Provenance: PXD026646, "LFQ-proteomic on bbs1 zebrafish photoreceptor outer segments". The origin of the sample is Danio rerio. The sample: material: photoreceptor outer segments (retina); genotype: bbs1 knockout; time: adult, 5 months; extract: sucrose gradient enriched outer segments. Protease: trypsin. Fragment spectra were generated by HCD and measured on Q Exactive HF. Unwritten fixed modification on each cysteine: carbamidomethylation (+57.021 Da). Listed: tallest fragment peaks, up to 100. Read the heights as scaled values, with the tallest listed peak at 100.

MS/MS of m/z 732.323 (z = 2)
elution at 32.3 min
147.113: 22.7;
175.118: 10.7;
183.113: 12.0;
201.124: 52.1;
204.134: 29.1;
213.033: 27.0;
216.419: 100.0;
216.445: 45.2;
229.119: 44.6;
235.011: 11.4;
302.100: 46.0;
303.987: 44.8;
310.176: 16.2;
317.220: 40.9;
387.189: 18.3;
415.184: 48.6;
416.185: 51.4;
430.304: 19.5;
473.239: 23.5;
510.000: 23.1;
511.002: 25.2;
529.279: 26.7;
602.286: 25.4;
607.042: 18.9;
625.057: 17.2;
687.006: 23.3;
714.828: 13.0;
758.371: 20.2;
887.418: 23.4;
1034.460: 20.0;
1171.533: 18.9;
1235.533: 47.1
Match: VEGGSM[Oxidation]EGVEYYK (prob. 99%)
Molecular formula: C63H94N14O24S | Monoisotopic mass: 1462.6286 Da | Cleavages seen: 8 of 12 | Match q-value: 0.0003 | Organism: Danio rerio | Order not fixed by the main ion series: V1-E2, G3-S5, G8-V9
Fragment assignments:
| m/z | ion |
|---|---|
| 147.113 | y1 |
| 310.176 | y2 |
| 473.239 | y3 |
| 602.286 | y4 |
| 758.371 | y6 |
| 887.418 | y7 |
| 1034.460 | y8 |
| 1235.533 | y11 |
| 229.119 | b2 |
| 1171.533 | y11-CH4SO |
| 201.124 | a2 |
| 415.184 | internal EGVE |